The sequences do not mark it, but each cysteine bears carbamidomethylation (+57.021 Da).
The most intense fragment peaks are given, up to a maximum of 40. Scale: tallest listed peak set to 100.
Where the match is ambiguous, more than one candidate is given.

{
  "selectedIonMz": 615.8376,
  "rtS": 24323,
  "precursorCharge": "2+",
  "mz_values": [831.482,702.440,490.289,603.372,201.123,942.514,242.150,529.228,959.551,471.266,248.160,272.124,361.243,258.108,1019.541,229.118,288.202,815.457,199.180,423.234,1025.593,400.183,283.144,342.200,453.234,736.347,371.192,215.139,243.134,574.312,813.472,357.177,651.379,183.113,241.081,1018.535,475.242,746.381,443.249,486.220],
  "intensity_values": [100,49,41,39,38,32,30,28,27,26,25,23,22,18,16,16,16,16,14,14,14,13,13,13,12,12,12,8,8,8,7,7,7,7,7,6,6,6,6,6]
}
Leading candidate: [+43.0058]-DLQEVIELTK - confident
Formula: C53H91N13O20
Mass error: +8.4 ppm
Matched intensity: 76%
Backbone bonds with an ion: 7 of 9
From protein: Survival of motor neuron-related-splicing factor 30 (SMNDC1, O75940)
Protein positions: 38-47
Organism: Homo sapiens
Observed mass: 1229.661 Da
Identified fragments: 201.123 [int(EV-CO)], 215.139 [int(LT)], 229.118 [int(EV)], 242.150 [int(LQ)], 243.134 [int(IE)], 248.160 [y2+], 258.108 [int(QE)], 272.124 [b2+], 342.200 [int(EVI)], 357.177 [int(QEV)], 361.243 [y3+], 371.192 [int(LQE)], 400.183 [b3+], 471.266 [y8-H2O++], 490.289 [y4+], 529.228 [b4+], 603.372 [y5+], 702.440 [y6+], 813.472 [y7-H2O+], 831.482 [y7+], 942.514 [y8-NH3+], 959.551 [y8+]

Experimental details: Biological source: Homo sapiens. Recorded for this sample: material: cell lysate tryptic digest; method: 1D RP UHPLC-MS/MS, 600 min gradient. Enzymatic digestion was performed using trypsin. Ion dissociation was performed by HCD.